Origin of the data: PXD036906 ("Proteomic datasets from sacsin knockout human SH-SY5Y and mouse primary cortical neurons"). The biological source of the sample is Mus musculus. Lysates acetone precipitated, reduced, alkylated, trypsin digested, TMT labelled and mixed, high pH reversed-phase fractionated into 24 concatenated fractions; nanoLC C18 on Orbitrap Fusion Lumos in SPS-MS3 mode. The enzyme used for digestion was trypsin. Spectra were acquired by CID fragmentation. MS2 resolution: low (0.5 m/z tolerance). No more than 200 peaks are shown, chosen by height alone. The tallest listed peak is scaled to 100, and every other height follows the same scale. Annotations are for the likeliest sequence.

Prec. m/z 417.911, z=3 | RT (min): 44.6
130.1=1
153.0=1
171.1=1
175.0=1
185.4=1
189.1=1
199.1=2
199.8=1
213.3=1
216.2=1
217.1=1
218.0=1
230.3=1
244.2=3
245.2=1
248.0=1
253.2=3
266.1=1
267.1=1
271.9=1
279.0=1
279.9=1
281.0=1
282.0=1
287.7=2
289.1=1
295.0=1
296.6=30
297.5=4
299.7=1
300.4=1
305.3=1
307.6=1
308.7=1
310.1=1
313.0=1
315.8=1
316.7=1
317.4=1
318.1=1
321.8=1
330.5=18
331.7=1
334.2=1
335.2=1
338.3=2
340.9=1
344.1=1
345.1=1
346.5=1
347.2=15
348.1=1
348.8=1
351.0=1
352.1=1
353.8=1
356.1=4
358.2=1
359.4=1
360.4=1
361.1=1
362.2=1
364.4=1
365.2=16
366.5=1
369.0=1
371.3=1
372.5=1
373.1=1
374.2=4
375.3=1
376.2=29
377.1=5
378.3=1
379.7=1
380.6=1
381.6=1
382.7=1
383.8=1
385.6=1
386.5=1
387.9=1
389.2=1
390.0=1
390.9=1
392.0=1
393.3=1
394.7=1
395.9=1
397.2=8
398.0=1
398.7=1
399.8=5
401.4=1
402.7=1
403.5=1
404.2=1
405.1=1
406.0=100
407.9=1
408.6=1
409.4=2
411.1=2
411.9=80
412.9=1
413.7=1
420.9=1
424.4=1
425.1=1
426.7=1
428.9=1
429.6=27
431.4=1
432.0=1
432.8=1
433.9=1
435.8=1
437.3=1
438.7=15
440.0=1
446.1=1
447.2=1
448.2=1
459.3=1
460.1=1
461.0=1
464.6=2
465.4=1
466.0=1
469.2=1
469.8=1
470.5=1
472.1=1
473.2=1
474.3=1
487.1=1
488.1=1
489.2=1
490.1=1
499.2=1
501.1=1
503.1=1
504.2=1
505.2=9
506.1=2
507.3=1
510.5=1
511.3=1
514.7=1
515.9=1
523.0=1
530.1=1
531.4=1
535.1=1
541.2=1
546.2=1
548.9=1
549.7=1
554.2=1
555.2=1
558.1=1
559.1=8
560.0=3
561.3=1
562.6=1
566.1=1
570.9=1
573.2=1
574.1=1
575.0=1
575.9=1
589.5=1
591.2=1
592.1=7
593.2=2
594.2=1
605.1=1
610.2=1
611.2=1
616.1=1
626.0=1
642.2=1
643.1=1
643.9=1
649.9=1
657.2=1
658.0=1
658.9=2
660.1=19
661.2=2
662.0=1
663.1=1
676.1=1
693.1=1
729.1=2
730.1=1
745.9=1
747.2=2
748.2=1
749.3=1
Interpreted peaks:
- 253.2: y2 2+
- 296.6: y3 2+
- 330.5: b4 2+
- 347.2: y4 2+
- 365.2: b5-H2O 2+
- 374.2: b5 2+
- 376.2: y1
- 377.1: y1 isotope
- 411.9: p-H2O 3+
- 429.6: b6-H2O 2+
- 438.7: b6 2+
- 505.2: y2
- 506.1: y2 isotope
- 559.1: b3
- 560.0: b3 isotope
- 592.1: y3
- 593.2: y3 isotope
- 660.1: b4
- 661.2: b4 isotope
- 747.2: b5
- 748.2: b5 isotope
Proposed peptide: [TMT6plex]-DTLTSEK[TMT6plex] 75% / [TMT6plex]-LSTESEK[TMT6plex] 10%
Different peptides fit this precursor.
Neutral mass: 1250.711 Da